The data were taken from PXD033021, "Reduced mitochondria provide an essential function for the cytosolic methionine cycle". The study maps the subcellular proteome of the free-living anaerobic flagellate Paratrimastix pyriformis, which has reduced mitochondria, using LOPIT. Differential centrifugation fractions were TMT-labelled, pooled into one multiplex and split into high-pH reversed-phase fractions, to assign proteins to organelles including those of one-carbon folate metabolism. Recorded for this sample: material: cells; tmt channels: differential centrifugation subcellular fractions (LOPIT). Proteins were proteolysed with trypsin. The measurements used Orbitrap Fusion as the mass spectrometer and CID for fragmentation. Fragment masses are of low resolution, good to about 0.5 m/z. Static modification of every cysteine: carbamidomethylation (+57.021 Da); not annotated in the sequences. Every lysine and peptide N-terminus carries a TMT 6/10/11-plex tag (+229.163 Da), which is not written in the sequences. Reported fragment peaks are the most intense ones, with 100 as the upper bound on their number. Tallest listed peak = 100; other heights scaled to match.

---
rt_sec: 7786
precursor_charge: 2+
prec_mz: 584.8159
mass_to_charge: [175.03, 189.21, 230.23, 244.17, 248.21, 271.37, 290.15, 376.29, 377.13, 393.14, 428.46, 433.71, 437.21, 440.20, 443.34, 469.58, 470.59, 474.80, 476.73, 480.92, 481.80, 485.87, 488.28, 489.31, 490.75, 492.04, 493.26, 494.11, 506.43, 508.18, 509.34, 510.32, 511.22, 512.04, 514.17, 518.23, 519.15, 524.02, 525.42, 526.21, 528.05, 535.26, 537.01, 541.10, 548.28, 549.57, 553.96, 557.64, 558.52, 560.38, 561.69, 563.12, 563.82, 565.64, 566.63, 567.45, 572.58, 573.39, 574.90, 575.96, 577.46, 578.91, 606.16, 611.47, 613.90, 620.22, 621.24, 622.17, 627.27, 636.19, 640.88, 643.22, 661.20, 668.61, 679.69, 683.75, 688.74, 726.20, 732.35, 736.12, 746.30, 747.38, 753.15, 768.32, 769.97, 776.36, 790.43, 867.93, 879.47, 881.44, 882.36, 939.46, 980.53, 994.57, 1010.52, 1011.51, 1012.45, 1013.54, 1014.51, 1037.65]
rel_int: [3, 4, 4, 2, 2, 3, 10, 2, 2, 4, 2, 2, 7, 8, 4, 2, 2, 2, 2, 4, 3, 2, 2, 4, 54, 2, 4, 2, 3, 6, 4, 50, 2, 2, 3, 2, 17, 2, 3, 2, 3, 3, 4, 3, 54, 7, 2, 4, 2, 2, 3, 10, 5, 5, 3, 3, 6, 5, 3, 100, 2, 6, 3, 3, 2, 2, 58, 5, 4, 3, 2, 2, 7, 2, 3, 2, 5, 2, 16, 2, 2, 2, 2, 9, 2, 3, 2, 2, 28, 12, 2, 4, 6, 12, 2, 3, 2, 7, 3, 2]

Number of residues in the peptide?
10 amino acid residues.

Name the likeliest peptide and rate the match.
GAMTAAFTGL
Estimated confidence: confident, 99%

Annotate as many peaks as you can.
y2 (189.21); y3 (290.15); y4 (437.21); b3 (489.31); y5 (508.18); precursor-H2O^2 (575.96); b6 (732.35); b7 (879.47); b8 (980.53)